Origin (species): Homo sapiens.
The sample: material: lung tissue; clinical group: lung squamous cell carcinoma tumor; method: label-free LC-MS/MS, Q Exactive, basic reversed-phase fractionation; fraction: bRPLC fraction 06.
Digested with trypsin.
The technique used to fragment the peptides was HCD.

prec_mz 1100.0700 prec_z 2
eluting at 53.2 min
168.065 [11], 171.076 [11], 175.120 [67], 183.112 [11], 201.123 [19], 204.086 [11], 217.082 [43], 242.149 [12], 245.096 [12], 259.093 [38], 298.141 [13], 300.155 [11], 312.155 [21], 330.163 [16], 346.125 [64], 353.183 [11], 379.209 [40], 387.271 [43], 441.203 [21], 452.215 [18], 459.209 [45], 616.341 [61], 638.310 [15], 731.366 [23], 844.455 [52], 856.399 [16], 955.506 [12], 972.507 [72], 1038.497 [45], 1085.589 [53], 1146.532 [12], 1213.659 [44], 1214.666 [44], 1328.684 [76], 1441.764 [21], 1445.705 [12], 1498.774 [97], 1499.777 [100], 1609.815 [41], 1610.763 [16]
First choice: LSEELQGLDQLQLDNDVLR selected as M+1 (90%)
Modified residues: none
Calculated mass: 2197.1226 Da
Cleavages seen: 14 of 18
Protein match: Upstream stimulatory factor 1 (USF1, P22415)
Residues: 261-279
Residues whose order the peaks leave open: L1-S2, L5-Q6, N15-D16, V17-L18
Marked peaks: 1499.78 [y13 13C]; 1498.77 [y13]; 1328.68 [y11]; 972.51 [y8]; 175.12 [y1]; 346.13 [internal SEE]; 616.34 [y5]; 1085.59 [y9]; 844.46 [y7]; 459.21 [b4]; 1214.67 [y10 13C]; 1213.66 [y10]; 217.08 [internal SE]; 387.27 [y3]; 1609.82 [y14-NH3]; 259.09 [internal EE]; 731.37 [y6]; 312.16 [b3-H2O]; 441.20 [b4-H2O]; 1441.76 [y12]; 201.12 [b2]; 330.16 [b3]; 242.15 [internal LQ]; 183.11 [b2-H2O]